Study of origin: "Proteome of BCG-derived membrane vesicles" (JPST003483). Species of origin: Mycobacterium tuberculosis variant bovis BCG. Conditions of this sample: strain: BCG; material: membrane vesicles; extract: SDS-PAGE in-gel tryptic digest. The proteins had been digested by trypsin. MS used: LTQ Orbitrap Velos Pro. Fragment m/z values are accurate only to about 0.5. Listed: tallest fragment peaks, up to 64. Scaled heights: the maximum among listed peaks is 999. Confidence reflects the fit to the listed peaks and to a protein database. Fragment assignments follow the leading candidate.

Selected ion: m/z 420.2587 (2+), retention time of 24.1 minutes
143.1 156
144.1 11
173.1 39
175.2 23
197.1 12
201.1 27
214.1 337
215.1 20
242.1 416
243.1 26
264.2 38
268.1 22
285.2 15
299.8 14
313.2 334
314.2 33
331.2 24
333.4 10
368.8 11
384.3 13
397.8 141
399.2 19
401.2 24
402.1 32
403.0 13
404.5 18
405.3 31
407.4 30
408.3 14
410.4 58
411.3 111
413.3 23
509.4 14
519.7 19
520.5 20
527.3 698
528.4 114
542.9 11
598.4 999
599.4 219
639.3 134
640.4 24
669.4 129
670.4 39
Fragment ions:
175.2  y1
331.2  y3
527.3  y5
264.2  y5^2+
598.4  y6
669.4  y7
242.1  b2
313.2  b3
413.3  y4-NH3
143.1  a1
214.1  a2
411.3  prec-H2O^2+
528.4  y5 isotope
599.4  y6 isotope
670.4  y7 isotope
Rank 1: (cam)-LAAPVGVR
Conf.: 85%
Calculated monoisotopic mass: 838.5025 Da | Precursor mass error: +0.4 ppm | Matched intensity: 81% | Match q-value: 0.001 | Observed mass: 838.503 Da | Order taken from the database: P4-V5, G6-V7